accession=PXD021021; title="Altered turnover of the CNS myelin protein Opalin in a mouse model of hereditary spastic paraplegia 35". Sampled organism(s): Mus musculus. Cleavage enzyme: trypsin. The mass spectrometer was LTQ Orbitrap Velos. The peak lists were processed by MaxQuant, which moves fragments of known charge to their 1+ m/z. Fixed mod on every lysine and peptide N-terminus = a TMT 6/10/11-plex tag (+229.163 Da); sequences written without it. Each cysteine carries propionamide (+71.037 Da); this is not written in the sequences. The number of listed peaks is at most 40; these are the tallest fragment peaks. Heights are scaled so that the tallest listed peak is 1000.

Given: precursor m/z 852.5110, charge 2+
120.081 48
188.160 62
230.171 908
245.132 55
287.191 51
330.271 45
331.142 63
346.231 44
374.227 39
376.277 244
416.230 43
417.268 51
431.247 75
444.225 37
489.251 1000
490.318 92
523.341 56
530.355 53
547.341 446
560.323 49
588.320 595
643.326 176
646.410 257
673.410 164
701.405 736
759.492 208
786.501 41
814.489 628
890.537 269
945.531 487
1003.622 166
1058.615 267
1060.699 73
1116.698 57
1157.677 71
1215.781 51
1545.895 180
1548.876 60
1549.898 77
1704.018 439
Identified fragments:
- b3, 489.25
- tag ion, 230.17
- b5, 701.41
- b6, 814.49
- b4, 588.32
- b7, 945.53
- y3, 547.34
- p, 1704.02
- y6, 890.54
- b8, 1058.62
- y4, 646.41
- y1, 376.28
- y5, 759.49
- y7, 1003.62
- a5, 673.41
- y2, 490.32
- b9, 1157.68
- y8, 1116.70
- internal IM, 245.13
- y9, 1215.78
- b1, 287.19
- a4, 560.32
- a2, 346.23
- b2, 374.23
Peptide: GSDVIIMLVGNK (0.99)
Elemental formula: C70[13C]8H136N16[15N]2O21S | Share of listed intensity explained: 87% | Bonds covered: 11 of 11 | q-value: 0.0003